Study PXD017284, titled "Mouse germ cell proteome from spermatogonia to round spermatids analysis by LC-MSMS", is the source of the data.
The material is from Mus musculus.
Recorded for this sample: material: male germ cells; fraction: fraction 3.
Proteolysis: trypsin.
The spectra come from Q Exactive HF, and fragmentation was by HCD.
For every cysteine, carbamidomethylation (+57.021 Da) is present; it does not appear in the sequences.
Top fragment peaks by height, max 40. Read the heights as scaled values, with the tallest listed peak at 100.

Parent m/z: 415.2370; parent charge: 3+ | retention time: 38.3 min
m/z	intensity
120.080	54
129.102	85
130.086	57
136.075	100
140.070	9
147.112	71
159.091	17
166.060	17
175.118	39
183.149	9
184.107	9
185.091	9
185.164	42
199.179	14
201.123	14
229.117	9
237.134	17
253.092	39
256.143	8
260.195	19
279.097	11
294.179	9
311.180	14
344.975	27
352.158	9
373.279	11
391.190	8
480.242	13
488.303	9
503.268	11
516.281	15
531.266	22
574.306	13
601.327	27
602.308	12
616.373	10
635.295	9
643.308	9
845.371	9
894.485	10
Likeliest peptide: IVHDYKDILK
Reliability: 99%
Modifications: none | Formula: C58H94N14O16 | Theoretical neutral mass: 1242.6972 Da | Bond coverage: 6 of 9 | From protein: Histone acetyltransferase p300 (Ep300, B2RWS6) | Position in protein: 1478-1487 | Observed mass: 1242.689 Da | Order not shown by the fragments: I1-V2, D4-K6
Fragment ions: 129.102: y1-H2O; 130.086: y1-NH3; 136.075: immonium Y; 147.112: y1; 185.164: a2; 260.195: y2; 352.158: int. VHD; 373.279: y3; 488.303: y4; 516.281: y8++; 894.485: y7
Probable second peptide in the scan: RPGYGAYDAFK (3+), giving 294.179: y2; 311.180: b3; 480.242: y4; 531.266: b5; 643.308: y5